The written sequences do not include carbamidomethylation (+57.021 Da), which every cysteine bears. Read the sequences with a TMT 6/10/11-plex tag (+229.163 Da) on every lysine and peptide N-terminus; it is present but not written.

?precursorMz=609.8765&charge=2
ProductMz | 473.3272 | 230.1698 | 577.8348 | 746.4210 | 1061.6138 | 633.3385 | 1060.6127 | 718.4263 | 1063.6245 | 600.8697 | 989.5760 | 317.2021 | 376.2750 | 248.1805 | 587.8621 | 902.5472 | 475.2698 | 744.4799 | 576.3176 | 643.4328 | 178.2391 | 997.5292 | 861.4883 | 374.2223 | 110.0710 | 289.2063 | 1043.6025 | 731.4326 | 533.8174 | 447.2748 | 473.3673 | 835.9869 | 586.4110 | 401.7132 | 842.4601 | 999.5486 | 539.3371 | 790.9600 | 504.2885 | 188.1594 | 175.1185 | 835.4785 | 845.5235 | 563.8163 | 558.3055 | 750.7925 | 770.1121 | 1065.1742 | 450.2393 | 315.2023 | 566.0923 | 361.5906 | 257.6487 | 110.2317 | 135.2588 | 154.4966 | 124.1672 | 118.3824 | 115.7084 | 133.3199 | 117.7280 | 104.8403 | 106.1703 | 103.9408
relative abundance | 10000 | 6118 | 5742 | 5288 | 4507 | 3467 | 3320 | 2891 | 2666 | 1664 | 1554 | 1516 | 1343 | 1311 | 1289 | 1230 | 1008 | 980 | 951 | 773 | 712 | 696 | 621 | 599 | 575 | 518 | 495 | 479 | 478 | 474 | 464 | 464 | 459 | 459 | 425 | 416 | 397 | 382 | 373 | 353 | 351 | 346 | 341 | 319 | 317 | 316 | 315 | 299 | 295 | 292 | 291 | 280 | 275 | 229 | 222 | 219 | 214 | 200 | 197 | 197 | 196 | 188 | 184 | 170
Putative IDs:
1. SGTTGLPK: high, 98%
Theoretical neutral mass: 1217.7385 Da | Precursor error: -0.1 ppm | Matched intensity: 54% | Residues whose order the peaks leave open: none
Fragment assignments: 230.1698 = intact tag; 289.2063 = a1; 317.2021 = b1; 374.2223 = b2; 376.2750 = y1; 447.2748 = a3; 473.3272 = y2; 475.2698 = b3; 558.3055 = b4-18; 576.3176 = b4; 586.4110 = y3; 600.8697 = precursor-18^2+; 633.3385 = b5; 643.4328 = y4; 718.4263 = a6; 744.4799 = y5; 746.4210 = b6; 845.5235 = y6; 902.5472 = y7

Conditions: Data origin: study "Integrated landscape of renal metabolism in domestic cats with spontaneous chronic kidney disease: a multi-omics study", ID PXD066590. Sample organism: Felis catus. Conditions of this sample: material: kidney cortex. Cleavage enzyme: trypsin. Mass spectrometer used: Orbitrap Fusion Lumos.